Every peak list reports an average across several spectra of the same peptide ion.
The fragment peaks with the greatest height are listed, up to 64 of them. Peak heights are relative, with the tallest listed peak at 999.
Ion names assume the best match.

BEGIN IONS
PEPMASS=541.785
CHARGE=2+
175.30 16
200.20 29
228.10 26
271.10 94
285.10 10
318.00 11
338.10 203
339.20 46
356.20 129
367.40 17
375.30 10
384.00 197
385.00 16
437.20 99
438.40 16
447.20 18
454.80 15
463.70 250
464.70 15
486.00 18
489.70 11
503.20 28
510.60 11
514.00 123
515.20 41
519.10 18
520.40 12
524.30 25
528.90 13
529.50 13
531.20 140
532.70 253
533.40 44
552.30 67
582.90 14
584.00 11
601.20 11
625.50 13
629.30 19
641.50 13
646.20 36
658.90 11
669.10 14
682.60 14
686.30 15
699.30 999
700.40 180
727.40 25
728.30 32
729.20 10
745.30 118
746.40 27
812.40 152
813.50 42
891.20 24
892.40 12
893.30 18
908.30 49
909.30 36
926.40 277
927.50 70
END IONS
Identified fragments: y5 at 699.30; y7 at 926.40; precursor-H2O^2 at 532.70; y7^2 at 463.70; y2 at 338.10; y5 M+1 at 700.40; y6 at 812.40; b5 at 531.20; a4 at 356.20; b7 at 745.30; y3 at 437.20; b3 at 271.10; y7 M+1 at 927.50; y4 at 552.30; y6 M+1 at 813.50; b6 at 646.20; b7-NH3 at 728.30; a5 at 503.20; b7 M+1 at 746.40; b7-H2O at 727.40; y3 M+1 at 438.40; b7-NH3 M+1 at 729.20
Best candidate: GVNLFDVYR (confidence 99%)
Chemical formula: C50H75N13O14
Theoretical neutral mass: 1081.5556 Da
Share of listed intensity explained: 76%
Organism: Escherichia coli

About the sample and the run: Sampled organism(s): Escherichia coli. Fragmentation = CID. The fragment scans are low resolution (about ±0.5 m/z).